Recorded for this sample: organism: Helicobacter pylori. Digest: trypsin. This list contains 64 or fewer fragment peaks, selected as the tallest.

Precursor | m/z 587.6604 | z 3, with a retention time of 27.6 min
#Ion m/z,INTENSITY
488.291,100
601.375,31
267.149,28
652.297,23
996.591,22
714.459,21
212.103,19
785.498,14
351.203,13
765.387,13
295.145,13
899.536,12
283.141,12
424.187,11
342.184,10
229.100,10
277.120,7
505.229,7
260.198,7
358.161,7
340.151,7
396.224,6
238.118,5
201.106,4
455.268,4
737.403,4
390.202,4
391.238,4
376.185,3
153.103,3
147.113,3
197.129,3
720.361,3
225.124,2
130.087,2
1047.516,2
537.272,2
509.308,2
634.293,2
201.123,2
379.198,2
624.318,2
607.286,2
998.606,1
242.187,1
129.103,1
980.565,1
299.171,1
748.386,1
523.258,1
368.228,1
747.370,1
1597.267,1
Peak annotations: 147.113: y1+, 260.198: y2+, 391.238: y3+, 488.291: y4+, 601.375: y5+, 714.459: y6+, 785.498: y7+, 899.536: y8+, 996.591: y9+, 295.145: b2+, 424.187: b3+, 537.272: b4+, 652.297: b5+, 765.387: b6+, 1047.516: b9+, 129.103: y1-H2O+, 130.087: y1-NH3+, 242.187: y2-H2O+, 634.293: b5-H2O+, 747.370: b6-H2O+, 267.149: a2+, 201.106: int(PM-CO), 212.103: int(PN), 229.100: int(PM), 277.120: int(FE), 283.141: int(PNA), 299.171: int(NAL), 340.151: int(ELD-H2O), 342.184: int(IPM), 358.161: int(ELD), 390.202: int(FEL), 396.224: int(IPNA), 455.268: int(LIPM), 505.229: int(FELD), 509.308: int(PNALI)
Possible peptides: {"FFELDIPNALIPMIK": "near certain, 99%"}
Chemical formula: C85H133N17O21S
Share of listed intensity explained: 89%
Cleavages seen: 13 of 14
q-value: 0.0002
Precursor neutral mass: 1759.959 Da